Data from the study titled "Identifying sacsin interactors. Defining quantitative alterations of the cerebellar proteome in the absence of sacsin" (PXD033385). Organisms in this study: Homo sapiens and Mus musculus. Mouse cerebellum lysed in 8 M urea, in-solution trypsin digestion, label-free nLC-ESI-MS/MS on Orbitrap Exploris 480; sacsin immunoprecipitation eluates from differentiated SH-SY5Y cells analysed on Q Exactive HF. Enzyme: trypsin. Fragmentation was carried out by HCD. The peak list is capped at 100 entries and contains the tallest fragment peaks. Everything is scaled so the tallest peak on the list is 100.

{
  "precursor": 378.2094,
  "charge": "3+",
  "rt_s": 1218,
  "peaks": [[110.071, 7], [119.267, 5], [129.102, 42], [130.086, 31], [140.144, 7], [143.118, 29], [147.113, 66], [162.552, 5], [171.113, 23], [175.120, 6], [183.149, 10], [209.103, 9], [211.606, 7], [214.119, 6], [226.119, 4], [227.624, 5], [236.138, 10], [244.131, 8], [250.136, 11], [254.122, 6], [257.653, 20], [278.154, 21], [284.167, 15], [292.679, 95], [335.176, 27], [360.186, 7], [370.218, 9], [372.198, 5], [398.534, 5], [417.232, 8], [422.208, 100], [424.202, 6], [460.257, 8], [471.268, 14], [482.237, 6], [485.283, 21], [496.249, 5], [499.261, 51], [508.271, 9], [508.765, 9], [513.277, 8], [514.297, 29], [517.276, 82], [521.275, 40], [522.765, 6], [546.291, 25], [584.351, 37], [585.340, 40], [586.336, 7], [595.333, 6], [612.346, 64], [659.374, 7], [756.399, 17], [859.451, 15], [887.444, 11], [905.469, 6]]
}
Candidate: VNREIVSGMK (very high)
Mods: none
Molecular formula: C47H85N15O15S
Precursor neutral mass: 1131.606 Da
Stretches of unproven order: none
Peaks accounted for:
- y4, 422.208
- y9^2, 517.276
- y1, 147.113
- b5, 612.346
- b4, 499.261
- y1-18, 129.102
- y5, 521.275
- a5, 584.351
- y1-17, 130.086
- y3, 335.176
- y2, 278.154
- a4, 471.268
- b4^2, 250.136
- y9-17^2, 508.765
- b3, 370.218
- y9-18^2, 508.271
- internal NREI, 513.277
- internal VSG, 244.131
- y8^2, 460.257
- y4^2, 211.606
- b2, 214.119
- b4-17, 482.237
- internal VSG-18, 226.119